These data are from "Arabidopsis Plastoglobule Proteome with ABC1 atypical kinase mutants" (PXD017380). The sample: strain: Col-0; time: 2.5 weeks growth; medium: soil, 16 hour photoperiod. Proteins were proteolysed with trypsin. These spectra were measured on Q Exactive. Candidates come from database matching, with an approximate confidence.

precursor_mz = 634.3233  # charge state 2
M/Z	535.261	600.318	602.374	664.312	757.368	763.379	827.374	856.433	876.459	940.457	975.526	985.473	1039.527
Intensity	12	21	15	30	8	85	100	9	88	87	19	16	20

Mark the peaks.
664.312 is y(5), 827.374 is y(6), 940.457 is y(7), 1039.527 is y(8), 763.379 is y(6)-CH4SO, 876.459 is y(7)-CH4SO, 975.526 is y(8)-CH4SO

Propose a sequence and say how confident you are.
DLVIYEM[Oxidation]NVR
ID confidence: very high, 99%

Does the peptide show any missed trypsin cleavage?
Missed cleavages: none.

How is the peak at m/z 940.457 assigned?
m/z 940.457 represents y(7), namely the last 7 residues (IYEMNVR), charge 1+.

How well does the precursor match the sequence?
Referenced to the computed m/z of 634.3212, the error is +3.3 ppm.